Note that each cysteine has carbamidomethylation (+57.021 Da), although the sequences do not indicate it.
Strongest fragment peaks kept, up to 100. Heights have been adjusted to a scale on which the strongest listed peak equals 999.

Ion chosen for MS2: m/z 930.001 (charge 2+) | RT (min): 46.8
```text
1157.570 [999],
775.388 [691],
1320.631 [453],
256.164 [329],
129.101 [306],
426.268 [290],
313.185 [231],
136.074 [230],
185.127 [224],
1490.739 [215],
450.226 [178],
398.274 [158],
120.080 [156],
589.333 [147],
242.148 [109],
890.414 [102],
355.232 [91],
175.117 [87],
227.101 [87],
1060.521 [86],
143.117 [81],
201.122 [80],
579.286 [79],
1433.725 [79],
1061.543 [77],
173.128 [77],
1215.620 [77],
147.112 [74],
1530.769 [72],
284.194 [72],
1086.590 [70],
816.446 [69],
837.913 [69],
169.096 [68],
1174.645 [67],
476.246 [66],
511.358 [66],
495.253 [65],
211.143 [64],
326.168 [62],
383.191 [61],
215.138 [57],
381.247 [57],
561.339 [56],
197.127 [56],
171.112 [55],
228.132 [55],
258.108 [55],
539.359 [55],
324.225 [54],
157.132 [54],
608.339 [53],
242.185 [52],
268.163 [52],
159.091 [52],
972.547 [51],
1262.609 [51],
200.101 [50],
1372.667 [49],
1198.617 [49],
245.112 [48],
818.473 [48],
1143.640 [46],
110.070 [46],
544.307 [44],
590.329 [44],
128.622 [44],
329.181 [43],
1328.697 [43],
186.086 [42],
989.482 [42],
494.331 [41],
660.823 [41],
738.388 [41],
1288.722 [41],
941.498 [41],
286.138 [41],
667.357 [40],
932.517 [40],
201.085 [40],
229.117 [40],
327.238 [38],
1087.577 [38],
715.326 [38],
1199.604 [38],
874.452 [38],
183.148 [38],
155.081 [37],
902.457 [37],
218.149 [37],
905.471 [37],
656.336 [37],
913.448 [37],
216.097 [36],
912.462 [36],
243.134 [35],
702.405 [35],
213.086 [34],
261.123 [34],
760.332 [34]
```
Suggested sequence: IAALGIYPAVDPLDSTSR
Posterior probability: 0.99
Could also be: none found
Backbone bonds with an ion: 12 of 17; Peptide ends: one end was not made by the enzyme; Residues the ladder does not order: I1-A2, P12-D14, S15-S17
Peak identities:
m/z 136.074: Imm-Y
m/z 143.117: internal-LG-CO
m/z 157.132: a2
m/z 169.096: internal-PA
m/z 171.112: internal-LG
m/z 175.117: y1
m/z 183.148: internal-PL-CO
m/z 185.127: b2
m/z 201.122: internal-LD-CO
m/z 211.143: internal-PL
m/z 213.086: internal-DP
m/z 229.117: internal-LD
m/z 242.148: internal-ALG
m/z 256.164: b3
m/z 261.123: internal-YP
m/z 268.163: internal-PAV
m/z 284.194: internal-LGI
m/z 286.138: internal-AVD
m/z 313.185: internal-AALG
m/z 326.168: internal-DPL
m/z 355.232: internal-ALGI
m/z 383.191: internal-PAVD
m/z 398.274: a5
m/z 426.268: b5
m/z 450.226: y4
m/z 579.286: y11^2
m/z 660.823: y12^2
m/z 775.388: y7
m/z 890.414: y8
m/z 989.482: y9
m/z 1060.521: y10
m/z 1157.570: y11
m/z 1320.631: y12
m/z 1433.725: y13
m/z 1490.739: y14

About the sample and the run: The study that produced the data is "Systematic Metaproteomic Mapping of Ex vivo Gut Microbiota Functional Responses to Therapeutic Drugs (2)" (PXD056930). Sample conditions: organism: human gut metagenome; material: feces (ex vivo cultured gut microbiota). Proteins were proteolysed with trypsin. Run on Orbitrap Exploris 480, fragmented with HCD.